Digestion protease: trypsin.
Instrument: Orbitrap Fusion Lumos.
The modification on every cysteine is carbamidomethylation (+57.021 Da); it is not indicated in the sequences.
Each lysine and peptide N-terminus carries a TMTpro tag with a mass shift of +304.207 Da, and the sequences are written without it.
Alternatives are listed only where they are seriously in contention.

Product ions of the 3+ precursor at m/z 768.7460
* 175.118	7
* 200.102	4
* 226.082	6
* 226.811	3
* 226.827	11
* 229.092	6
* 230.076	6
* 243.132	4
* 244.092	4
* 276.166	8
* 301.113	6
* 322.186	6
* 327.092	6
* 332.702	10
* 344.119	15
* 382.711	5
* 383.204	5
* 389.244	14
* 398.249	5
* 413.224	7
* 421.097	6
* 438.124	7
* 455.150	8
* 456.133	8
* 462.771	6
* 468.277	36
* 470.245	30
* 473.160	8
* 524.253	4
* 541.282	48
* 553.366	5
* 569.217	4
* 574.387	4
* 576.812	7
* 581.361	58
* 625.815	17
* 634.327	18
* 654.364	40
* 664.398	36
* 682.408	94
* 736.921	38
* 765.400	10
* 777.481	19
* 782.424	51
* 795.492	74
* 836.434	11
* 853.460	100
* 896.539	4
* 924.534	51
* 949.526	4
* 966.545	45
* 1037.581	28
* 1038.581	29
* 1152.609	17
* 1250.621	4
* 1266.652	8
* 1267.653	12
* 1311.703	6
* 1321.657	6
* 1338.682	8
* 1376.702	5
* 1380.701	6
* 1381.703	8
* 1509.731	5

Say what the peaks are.
175.118 is y1 +R; 276.166 is y2 +T; 413.224 is y3 +H; 470.245 is y4 +G; 541.282 is y5 +A; 654.364 is y6 +L; 782.424 is y7 +Q; 853.460 is y8 +A; 966.545 is y9 +L; 1037.581 is y10 +A; 576.812 is y11 2+ +D; 1266.652 is y12 +N; 1380.701 is y13 +N; 1509.731 is y14 +E; 468.277 is b1 +Y; 581.361 is b2 +I; 682.408 is b3 +T; 795.492 is b4 +I; 924.534 is b5 +E; 1038.581 is b6 +N; 1152.609 is b7 +N; 1267.653 is b8 +D; 1338.682 is b9 +A; 524.253 is y5-NH3; 765.400 is y7-NH3; 382.711 is y7-H2O 2+; 383.204 is y7-NH3 2+; 836.434 is y8-NH3; 949.526 is y9-NH3; 664.398 is b3-H2O; 777.481 is b4-H2O; 1250.621 is b8-NH3; 1321.657 is b9-NH3; 553.366 is a2; 896.539 is a5; 200.102 is internal AQ; 226.082 is internal EN-H2O; 229.092 is internal NN; 230.076 is internal ND; 243.132 is internal IE; 244.092 is internal EN; 301.113 is internal NDA; 344.119 is internal NND; 473.160 is internal ENND; 1381.703 is y13 isotope

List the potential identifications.
YITIENNDALAQLAGHTR
Assignment confidence: secure